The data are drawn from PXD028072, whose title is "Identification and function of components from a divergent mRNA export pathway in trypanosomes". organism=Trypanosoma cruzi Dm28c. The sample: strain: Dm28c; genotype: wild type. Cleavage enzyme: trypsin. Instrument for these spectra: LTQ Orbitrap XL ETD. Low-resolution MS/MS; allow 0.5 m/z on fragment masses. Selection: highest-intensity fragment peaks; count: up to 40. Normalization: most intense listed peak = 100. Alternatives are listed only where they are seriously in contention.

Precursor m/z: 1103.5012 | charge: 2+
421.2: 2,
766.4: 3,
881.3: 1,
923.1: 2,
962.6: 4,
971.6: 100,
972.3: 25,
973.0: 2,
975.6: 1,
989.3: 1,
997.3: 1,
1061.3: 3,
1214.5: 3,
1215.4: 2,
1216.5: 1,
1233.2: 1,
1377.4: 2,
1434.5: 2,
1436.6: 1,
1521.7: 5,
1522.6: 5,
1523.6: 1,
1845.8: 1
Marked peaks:
| m/z | ion |
|---|---|
| 421.2 | y3 |
| 766.4 | y6 |
| 881.3 | y7 |
| 1214.5 | y10 |
| 1434.5 | y12 |
| 1521.7 | y13 |
| 923.1 | y16^2+ |
| 971.6 | y17^2+ |
| 962.6 | y17-18^2+ |
| 1215.4 | y10 isotope |
| 1522.6 | y13 isotope |
Peptide call: YTPPLLSGYSMDDTEDVFR (0.99)
Mods: none | Monoisotopic mass: 2204.9936 Da | Mass error: -2.6 ppm | Explained intensity: 76% | Protein: MIF4G domain-containing protein (TCDM_03311, V5BTU8) | Protein's organism: Trypanosoma cruzi | Measured neutral mass: 2204.988 Da | Order not shown by the fragments: Y1-T2, P4-L6, G8-Y9, S10-D12, T14-D16, V17-R19